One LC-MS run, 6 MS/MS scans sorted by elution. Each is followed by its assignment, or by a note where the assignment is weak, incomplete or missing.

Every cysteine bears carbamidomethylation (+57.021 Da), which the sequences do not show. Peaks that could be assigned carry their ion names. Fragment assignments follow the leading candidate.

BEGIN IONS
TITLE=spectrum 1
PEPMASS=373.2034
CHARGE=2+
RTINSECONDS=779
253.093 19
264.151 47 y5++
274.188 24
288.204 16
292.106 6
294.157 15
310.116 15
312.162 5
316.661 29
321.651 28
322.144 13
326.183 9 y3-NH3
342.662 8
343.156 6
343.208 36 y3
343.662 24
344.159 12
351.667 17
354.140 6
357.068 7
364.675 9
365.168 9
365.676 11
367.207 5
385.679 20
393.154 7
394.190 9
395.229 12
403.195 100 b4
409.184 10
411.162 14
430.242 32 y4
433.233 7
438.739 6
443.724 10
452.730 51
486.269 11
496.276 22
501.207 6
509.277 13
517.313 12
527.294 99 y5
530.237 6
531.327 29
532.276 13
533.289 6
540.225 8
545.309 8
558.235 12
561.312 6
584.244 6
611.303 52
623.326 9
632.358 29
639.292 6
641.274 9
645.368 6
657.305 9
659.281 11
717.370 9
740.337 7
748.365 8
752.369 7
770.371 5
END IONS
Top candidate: AFPSPAR
Estimated confidence: 0.30

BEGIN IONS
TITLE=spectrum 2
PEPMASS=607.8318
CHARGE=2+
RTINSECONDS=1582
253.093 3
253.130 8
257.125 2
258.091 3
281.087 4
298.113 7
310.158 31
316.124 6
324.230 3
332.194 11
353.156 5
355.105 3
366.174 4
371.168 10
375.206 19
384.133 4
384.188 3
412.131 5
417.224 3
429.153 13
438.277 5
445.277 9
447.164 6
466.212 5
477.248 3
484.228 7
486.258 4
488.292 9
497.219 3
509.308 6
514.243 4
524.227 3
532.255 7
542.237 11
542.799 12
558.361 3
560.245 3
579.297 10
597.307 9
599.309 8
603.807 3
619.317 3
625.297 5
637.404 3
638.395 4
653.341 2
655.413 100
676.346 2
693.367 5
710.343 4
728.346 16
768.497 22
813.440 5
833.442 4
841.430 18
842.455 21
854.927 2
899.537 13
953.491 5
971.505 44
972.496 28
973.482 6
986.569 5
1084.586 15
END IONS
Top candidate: unidentified

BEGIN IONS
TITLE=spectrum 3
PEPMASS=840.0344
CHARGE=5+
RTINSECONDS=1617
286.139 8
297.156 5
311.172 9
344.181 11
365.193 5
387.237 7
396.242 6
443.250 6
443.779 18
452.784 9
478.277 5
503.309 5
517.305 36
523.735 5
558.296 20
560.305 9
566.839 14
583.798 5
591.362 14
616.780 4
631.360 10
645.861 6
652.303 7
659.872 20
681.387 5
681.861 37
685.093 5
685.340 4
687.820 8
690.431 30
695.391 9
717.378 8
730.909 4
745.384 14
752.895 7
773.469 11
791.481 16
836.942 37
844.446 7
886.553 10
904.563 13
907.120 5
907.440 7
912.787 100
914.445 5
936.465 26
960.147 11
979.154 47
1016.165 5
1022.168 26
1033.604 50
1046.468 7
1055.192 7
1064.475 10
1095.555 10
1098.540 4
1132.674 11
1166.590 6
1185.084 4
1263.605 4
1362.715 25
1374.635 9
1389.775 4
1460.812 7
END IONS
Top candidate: unassigned

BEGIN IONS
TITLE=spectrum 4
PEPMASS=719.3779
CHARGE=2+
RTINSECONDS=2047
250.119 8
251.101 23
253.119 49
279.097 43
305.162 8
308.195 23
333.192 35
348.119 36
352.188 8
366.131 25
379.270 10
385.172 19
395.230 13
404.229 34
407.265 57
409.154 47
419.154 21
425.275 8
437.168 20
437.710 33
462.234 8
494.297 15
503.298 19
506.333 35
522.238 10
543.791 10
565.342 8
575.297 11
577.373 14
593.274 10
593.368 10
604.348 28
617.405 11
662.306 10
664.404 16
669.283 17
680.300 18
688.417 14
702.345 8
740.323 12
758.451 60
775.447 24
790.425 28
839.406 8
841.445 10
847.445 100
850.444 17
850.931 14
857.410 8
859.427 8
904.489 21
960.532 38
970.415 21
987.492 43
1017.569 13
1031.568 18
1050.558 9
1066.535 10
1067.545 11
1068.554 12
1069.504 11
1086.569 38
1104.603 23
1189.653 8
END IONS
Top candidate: no reliable match
A peptide near this m/z would explain some peaks: YDSAPATDGSGTALGWTVAWK, charge 3, m/z 718.68; its peaks: b2 (279.097), y2 (333.192), b3 (366.131), y3 (404.229), b4 (437.168), y4 (503.298), y5 (604.348), y6 (790.425), y7 (847.445), y8 (960.532), y9 (1031.568)

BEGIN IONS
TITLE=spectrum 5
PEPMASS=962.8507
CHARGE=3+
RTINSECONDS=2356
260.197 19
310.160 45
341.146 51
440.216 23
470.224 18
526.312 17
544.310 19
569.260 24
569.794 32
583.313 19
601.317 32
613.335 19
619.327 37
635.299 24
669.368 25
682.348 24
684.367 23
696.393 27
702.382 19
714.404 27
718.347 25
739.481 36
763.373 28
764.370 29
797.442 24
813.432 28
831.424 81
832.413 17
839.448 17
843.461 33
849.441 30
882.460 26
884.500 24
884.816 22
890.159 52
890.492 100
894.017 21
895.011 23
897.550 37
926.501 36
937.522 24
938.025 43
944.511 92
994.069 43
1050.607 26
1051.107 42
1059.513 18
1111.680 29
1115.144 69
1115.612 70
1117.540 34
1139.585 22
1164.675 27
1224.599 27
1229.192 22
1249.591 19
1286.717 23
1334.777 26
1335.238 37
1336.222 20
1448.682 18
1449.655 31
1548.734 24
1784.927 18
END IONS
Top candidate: unassigned

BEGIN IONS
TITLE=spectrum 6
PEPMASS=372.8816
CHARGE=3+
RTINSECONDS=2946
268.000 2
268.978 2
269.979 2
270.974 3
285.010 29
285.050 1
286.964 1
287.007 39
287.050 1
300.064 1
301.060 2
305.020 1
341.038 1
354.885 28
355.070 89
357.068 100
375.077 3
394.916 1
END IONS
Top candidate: not identified

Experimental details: The sample was prepared from Myxococcus xanthus. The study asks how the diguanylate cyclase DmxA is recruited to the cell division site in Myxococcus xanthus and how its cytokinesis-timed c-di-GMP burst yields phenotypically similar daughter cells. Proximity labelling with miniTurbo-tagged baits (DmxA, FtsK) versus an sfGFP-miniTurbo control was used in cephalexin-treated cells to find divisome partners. Sample conditions: material: cells; treatment: biotin 100 µM and cephalexin 35 µg/ml; time: 4 h; medium: 1% CTT liquid medium; extract: streptavidin enrichment of biotinylated proteins, on-bead tryptic digest. Digestion of the proteins employed trypsin. Mass spectrometer Orbitrap Exploris 480, fragmentation HCD.